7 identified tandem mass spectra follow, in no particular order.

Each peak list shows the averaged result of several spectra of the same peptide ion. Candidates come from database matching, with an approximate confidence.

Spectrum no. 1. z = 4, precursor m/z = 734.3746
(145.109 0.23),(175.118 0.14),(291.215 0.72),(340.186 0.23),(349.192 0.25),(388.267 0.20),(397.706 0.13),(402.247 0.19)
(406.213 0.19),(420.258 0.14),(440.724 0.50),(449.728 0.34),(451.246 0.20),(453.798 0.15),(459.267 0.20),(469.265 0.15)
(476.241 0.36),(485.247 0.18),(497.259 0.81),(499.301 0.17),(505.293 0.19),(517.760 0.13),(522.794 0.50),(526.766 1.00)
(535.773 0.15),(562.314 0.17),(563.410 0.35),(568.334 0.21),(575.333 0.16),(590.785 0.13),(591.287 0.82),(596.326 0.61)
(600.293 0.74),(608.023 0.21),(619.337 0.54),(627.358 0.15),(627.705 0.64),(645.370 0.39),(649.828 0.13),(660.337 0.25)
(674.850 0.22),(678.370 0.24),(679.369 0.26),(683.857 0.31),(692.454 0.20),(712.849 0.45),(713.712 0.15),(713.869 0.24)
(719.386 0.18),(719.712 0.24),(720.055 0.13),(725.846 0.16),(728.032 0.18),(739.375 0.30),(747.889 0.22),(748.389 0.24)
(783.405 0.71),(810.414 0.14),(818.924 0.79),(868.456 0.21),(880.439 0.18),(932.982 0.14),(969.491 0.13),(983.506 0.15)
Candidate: (itraq4)-QSHVTNSATEVAAQENNSTEEK(itraq4)K(itraq4)
Probability: 0.98
Lower-ranked matches: none close
Residues whose order the peaks leave open: Q1-H3, S18-E20
Annotation: 145.11 (intact tag); 291.22 (y(1)); 340.19 (b(5)-H2O^2+); 349.19 (b(5)^2+); 402.25 (y(4)-H2O^2+); 406.21 (b(6)^2+); 440.72 (b(7)-H2O^2+); 449.73 (b(7)^2+); 469.27 (a(3)); 476.24 (b(8)-H2O^2+); 485.25 (b(8)^2+); 497.26 (b(3)); 505.29 (y(6)^2+); 526.77 (b(9)-H2O^2+); 535.77 (b(9)^2+); 562.31 (y(7)^2+); 563.41 (y(2)); 568.33 (a(4)); 591.29 (b(10)-H2O^2+); 596.33 (b(4)); 600.29 (b(10)^2+); 619.34 (y(8)^2+); 649.83 (b(11)^2+); 674.85 (y(9)-H2O^2+); 679.37 (b(5)-H2O); 683.86 (y(9)^2+); 692.45 (y(3)); 739.38 (y(10)-NH3^2+); 747.89 (y(10)^2+); 748.39 (y(10)^2+ iso1); 783.41 (y(11)^2+); 810.41 (y(12)-NH3^2+); 818.92 (y(12)^2+); 868.46 (y(13)^2+); 880.44 (b(7)-H2O); 932.98 (y(14)^2+); 969.49 (b(8)); 983.51 (y(15)^2+)

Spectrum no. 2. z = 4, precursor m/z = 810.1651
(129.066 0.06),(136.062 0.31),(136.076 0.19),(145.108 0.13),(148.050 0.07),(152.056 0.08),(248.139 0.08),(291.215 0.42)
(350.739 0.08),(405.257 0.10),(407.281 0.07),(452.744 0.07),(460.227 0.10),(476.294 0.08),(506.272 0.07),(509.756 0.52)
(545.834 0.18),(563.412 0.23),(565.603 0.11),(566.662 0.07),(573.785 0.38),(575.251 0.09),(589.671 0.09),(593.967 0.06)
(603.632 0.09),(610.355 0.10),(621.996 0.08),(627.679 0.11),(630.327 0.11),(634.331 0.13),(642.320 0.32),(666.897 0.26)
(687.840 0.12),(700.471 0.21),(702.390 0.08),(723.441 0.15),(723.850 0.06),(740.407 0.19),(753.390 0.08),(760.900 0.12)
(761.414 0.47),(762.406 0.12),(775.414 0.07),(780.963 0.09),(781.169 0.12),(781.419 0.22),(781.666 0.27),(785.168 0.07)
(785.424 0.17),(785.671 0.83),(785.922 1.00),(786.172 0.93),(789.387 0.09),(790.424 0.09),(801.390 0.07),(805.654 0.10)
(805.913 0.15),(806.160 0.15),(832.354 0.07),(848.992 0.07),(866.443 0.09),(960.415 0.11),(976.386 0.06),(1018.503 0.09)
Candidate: (itraq4)-NK(itraq4)ENEDQLDS(ph)HNILEYNIHK(itraq4)K(itraq4)
Probability: 0.99
Lower-ranked matches: none close
Residues whose order the peaks leave open: N1-D6, H11-N12, Y16-N17
Annotation: 136.08 (imm. Y); 145.11 (intact tag); 291.22 (y(1)); 350.74 (y(3)^2+); 407.28 (y(4)^2+); 509.76 (b(6)^2+); 545.83 (y(6)^2+); 563.41 (y(2)); 573.79 (b(7)^2+); 610.36 (y(7)^2+); 622.00 (y(12)^3+); 630.33 (b(8)^2+); 666.90 (y(8)^2+); 687.84 (b(9)^2+); 700.47 (y(3)); 723.44 (y(9)^2+); 785.67 (prec-H3PO4^4+); 785.92 (prec-H3PO4^4+ iso1); 786.17 (prec-H3PO4^4+ iso2); 805.91 (prec-NH3^4+); 806.16 (prec-NH3^4+ iso1); 848.99 (y(11)^2+); 1018.50 (b(6))

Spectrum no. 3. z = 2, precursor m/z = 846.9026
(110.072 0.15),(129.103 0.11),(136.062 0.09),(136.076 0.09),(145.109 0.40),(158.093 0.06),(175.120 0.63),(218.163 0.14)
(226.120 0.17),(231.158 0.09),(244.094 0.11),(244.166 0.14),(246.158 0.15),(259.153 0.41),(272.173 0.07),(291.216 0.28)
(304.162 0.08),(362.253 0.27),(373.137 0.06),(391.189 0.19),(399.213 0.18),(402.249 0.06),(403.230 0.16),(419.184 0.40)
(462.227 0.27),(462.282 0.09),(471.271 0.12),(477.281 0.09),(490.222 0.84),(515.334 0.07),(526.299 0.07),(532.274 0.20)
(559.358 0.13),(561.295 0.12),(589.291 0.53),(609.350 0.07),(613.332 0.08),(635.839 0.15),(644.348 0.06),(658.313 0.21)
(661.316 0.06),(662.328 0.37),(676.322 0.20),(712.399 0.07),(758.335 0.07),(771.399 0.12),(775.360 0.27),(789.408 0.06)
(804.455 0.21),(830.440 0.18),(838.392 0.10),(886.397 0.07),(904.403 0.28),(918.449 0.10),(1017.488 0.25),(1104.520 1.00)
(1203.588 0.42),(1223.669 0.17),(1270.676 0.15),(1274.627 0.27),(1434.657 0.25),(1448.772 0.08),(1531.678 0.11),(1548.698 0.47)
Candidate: (itraq4)-NC(cam)AVSLENEEVER
Probability: 0.99
Lower-ranked matches: none close
Residues whose order the peaks leave open: none
Annotation: 145.11 (intact tag); 158.09 (y(1)-NH3); 175.12 (y(1)); 231.16 (a(1)); 244.09 (int. EN); 259.15 (b(1)); 304.16 (y(2)); 373.14 (int. ENE); 391.19 (a(2)); 403.23 (y(3)); 419.18 (b(2)); 462.23 (a(3)); 490.22 (b(3)); 532.27 (y(4)); 561.30 (a(4)); 589.29 (b(4)); 658.31 (b(5)-H2O); 661.32 (y(5)); 676.32 (b(5)); 758.34 (y(6)-NH3); 771.40 (b(6)-H2O); 775.36 (y(6)); 789.41 (b(6)); 838.39 (prec-NH3^2+); 886.40 (y(7)-H2O); 904.40 (y(7)); 918.45 (b(7)); 1017.49 (y(8)); 1104.52 (y(9)); 1203.59 (y(10)); 1274.63 (y(11)); 1434.66 (y(12))

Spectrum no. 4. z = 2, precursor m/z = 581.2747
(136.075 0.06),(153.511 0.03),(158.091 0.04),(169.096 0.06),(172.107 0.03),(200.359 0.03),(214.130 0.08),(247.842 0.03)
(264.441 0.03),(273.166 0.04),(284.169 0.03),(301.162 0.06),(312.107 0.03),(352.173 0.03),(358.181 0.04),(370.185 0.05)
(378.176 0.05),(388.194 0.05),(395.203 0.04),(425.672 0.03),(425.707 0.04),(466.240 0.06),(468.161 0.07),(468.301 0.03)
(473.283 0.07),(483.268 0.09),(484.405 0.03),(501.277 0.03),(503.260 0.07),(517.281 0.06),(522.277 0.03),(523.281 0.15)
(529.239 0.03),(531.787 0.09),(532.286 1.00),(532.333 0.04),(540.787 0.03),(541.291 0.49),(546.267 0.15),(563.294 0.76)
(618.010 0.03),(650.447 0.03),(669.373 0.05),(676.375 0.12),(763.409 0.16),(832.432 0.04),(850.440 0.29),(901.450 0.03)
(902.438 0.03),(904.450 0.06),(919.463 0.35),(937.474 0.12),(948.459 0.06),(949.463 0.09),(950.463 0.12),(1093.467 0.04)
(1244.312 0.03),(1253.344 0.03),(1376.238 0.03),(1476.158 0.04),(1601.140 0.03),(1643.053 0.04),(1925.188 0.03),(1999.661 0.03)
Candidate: (itraq4)-S(ph)SSLPAYGR
Probability: 0.99
Lower-ranked matches: none close
Residues whose order the peaks leave open: Y7-R9
Annotation: 136.08 (imm. Y); 158.09 (y(1)-NH3); 169.10 (int. PA); 214.13 (y(2)-H2O); 301.16 (b(2)-H3PO4); 312.11 (b(1)); 378.18 (y(3)-NH3); 388.19 (b(3)-H3PO4); 395.20 (y(3)); 466.24 (y(4)); 468.16 (b(3)-H2O); 501.28 (b(4)-H3PO4); 532.29 (prec-H3PO4^2+); 546.27 (y(5)-NH3); 563.29 (y(5)); 669.37 (b(6)-H3PO4); 676.38 (y(6)); 763.41 (y(7)); 832.43 (b(7)-H3PO4); 850.44 (y(8))

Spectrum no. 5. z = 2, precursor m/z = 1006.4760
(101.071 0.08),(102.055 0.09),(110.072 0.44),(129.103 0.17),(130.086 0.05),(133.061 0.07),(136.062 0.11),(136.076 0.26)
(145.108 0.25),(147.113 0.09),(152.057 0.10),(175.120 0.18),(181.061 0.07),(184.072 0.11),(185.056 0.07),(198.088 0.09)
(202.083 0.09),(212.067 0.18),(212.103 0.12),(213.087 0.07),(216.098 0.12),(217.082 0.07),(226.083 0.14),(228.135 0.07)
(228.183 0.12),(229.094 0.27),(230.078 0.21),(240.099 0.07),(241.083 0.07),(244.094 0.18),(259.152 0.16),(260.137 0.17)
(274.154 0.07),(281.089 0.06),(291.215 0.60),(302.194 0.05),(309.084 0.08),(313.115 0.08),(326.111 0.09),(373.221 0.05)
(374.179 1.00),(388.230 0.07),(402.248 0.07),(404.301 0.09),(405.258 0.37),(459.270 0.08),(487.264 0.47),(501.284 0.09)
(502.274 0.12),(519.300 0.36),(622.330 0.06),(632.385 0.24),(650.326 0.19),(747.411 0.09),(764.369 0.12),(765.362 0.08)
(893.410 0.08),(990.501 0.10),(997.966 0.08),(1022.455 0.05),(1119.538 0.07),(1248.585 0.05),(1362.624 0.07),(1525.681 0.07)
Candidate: (itraq4)-NDIYNEENEDINNK(itraq4)
Probability: 0.99
Lower-ranked matches: none close
Residues whose order the peaks leave open: N8-E9
Annotation: 102.06 (imm. E); 136.08 (imm. Y); 145.11 (intact tag); 216.10 (int. NE-CO); 226.08 (int. NE-H2O); 228.14 (int. IN); 229.09 (int. NN); 244.09 (int. NE); 259.15 (b(1)); 291.22 (y(1)); 374.18 (b(2)); 388.23 (y(2)-NH3); 405.26 (y(2)); 459.27 (a(3)); 487.26 (b(3)); 501.28 (y(3)-H2O); 502.27 (y(3)-NH3); 519.30 (y(3)); 622.33 (a(4)); 632.39 (y(4)); 650.33 (b(4)); 747.41 (y(5)); 764.37 (b(5)); 765.36 (b(5) iso1); 893.41 (b(6)); 990.50 (y(7)); 997.97 (prec-NH3^2+); 1022.46 (b(7)); 1119.54 (y(8)); 1248.59 (y(9)); 1362.62 (y(10)); 1525.68 (y(11))

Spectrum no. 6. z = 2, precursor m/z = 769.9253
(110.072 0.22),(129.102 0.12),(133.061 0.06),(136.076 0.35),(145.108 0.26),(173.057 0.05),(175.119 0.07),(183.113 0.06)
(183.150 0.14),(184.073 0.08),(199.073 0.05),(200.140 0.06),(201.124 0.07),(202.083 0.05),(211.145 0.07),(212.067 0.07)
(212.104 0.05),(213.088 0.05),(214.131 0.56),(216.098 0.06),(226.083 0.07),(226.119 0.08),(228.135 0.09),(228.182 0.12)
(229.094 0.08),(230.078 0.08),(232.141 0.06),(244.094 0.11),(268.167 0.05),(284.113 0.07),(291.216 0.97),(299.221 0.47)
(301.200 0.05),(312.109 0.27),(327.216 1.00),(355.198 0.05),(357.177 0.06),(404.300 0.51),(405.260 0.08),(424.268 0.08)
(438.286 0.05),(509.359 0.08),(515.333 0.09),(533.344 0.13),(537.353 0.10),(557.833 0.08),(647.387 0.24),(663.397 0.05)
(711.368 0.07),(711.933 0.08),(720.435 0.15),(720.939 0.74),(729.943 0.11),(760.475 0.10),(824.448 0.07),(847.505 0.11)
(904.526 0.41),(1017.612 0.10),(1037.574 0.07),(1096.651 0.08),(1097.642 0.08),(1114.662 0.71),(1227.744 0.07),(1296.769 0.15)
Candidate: (itraq4)-S(ph)LPIGSLNELK(itraq4)
Probability: 0.99
Lower-ranked matches: none close
Residues whose order the peaks leave open: none
Annotation: 145.11 (intact tag); 183.11 (int. SL-H2O); 183.15 (int. LP-CO); 200.14 (int. LN-CO); 201.12 (int. SL); 211.15 (int. LP); 216.10 (int. NE-CO); 226.08 (int. NE-H2O); 228.14 (int. LN); 244.09 (int. NE); 268.17 (int. PIG); 284.11 (a(1)); 291.22 (y(1)); 312.11 (b(1)); 327.22 (b(2)-H3PO4); 355.20 (int. PIGS); 357.18 (int. LNE); 404.30 (y(2)); 515.33 (y(3)-H2O); 533.34 (y(3)); 537.35 (b(4)-H3PO4); 557.83 (y(9)^2+); 647.39 (y(4)); 720.94 (prec-H3PO4^2+); 760.48 (y(5)); 847.51 (y(6)); 904.53 (y(7)); 1017.61 (y(8)); 1037.57 (b(9)-H3PO4); 1096.65 (y(9)-H2O); 1097.64 (y(9)-NH3); 1114.66 (y(9)); 1227.74 (y(10))

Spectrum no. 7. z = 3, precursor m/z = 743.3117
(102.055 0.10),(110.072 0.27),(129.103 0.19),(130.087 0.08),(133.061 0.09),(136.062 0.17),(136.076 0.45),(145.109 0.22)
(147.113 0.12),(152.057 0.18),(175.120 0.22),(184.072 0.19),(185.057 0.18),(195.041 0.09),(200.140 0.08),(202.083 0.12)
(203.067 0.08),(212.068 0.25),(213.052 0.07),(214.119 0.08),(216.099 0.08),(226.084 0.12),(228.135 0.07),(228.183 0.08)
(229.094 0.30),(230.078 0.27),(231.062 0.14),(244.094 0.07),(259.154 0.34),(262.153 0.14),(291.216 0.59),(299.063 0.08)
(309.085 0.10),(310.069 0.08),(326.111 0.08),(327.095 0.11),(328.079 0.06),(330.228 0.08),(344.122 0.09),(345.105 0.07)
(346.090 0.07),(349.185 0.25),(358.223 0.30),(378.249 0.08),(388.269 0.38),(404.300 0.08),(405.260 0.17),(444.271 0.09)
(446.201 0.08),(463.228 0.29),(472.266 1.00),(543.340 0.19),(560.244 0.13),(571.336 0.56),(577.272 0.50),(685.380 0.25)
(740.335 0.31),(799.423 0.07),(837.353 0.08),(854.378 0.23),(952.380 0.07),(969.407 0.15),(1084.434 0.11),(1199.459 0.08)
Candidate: (itraq4)-NVNVNNDDDDDNYNNSSR
Probability: 0.99
Lower-ranked matches: none close
Residues whose order the peaks leave open: none
Annotation: 136.08 (imm. Y); 145.11 (intact tag); 175.12 (y(1)); 184.07 (int. NS-H2O); 202.08 (int. NS); 203.07 (int. DD-CO); 214.12 (int. VN); 229.09 (int. NN); 230.08 (int. ND); 231.06 (int. DD); 259.15 (b(1)); 262.15 (y(2)); 330.23 (a(2)); 344.12 (int. NND); 345.11 (int. NDD); 346.09 (int. DDD); 349.19 (y(3)); 358.22 (b(2)); 444.27 (a(3)); 446.20 (y(4)-NH3); 463.23 (y(4)); 472.27 (b(3)); 543.34 (a(4)); 560.24 (y(5)-NH3); 571.34 (b(4)); 577.27 (y(5)); 685.38 (b(5)); 740.34 (y(6)); 799.42 (b(6)); 837.35 (y(7)-NH3); 854.38 (y(7)); 952.38 (y(8)-NH3); 969.41 (y(8)); 1084.43 (y(9)); 1199.46 (y(10))

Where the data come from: The analysed material came from Plasmodium falciparum. Fragment ions were generated by HCD.